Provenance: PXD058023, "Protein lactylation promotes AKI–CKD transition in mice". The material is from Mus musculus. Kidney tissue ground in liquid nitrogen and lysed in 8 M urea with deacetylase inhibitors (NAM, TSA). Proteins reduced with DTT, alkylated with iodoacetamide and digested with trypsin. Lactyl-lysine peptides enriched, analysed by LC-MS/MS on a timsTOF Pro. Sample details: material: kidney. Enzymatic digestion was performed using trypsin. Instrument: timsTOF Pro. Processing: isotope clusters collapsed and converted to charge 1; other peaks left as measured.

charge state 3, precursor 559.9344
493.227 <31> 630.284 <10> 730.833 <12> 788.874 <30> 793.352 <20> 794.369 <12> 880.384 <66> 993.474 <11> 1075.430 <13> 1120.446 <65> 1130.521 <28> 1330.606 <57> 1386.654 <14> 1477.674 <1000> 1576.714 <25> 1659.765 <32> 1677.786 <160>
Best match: TVFAEHISDEC[Carbamidomethyl]K[hydroxyisobutyryl]R 85%
Mods: carbamidomethylation on C11 and hydroxyisobutyrylation on K12
Chemical formula: C71H112N20O25S
Monoisotopic mass: 1676.7828 Da
Bonds covered: 8 of 12
Protein match: Large ribosomal subunit protein uL3 (Rpl3, P27659)
Taxon: Mus musculus
Order not shown by the fragments: D9-R13
Fragment assignments: 1477.674 is y11, 1677.786 is prec, 880.384 is y6, 1330.606 is y10, 493.227 is y11^3, 788.874 is y12^2, 1130.521 is y8, 793.352 is y5, 730.833 is y11-17^2, 993.474 is y7, 630.284 is y9^2